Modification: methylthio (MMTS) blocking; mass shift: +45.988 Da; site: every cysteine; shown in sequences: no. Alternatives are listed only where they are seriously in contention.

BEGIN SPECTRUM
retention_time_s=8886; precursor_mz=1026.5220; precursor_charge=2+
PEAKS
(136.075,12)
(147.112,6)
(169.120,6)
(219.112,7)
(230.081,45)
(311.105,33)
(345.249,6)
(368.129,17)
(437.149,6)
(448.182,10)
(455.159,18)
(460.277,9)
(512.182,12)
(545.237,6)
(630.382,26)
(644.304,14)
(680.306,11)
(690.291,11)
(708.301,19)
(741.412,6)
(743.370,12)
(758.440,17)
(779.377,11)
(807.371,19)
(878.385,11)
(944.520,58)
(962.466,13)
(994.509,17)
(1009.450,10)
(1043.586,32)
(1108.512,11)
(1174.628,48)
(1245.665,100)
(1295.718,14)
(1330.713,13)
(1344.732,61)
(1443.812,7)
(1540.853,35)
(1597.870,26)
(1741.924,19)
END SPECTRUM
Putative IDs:
1. YM[Oxidation]GSGPVVAMVWQGLDVVK (99%)
Modifications: oxidation on M2 | Share of listed intensity explained: 85% | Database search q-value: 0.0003 | Organism: Heligmosomoides polygyrus | Neutral mass: 2051.029 Da
Fragment ions: 136.075 imm Y; 147.112 y1; 311.105 b2; 345.249 y3; 368.129 b3; 437.149 b4-H2O; 448.182 b5-CH4SO; 455.159 b4; 460.277 y4; 512.182 b5; 545.237 b6-CH4SO; 630.382 y6; 644.304 b7-CH4SO; 680.306 a7; 690.291 b7-H2O; 708.301 b7; 741.412 y7-NH3; 743.370 b8-CH4SO; 758.440 y7; 779.377 a8; 807.371 b8; 944.520 y8; 1009.450 b10; 1043.586 y9; 1108.512 b11; 1174.628 y10; 1245.665 y11; 1344.732 y12; 1443.812 y13; 1540.853 y14; 1597.870 y15; 1741.924 y17

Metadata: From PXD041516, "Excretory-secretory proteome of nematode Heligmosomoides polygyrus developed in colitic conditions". The specimen is from Heligmosomoides polygyrus bakeri. The sample: material: excretory-secretory products; time: L4 stage (6 days post infection). Digestion: trypsin. Which instrument? LTQ Orbitrap Elite.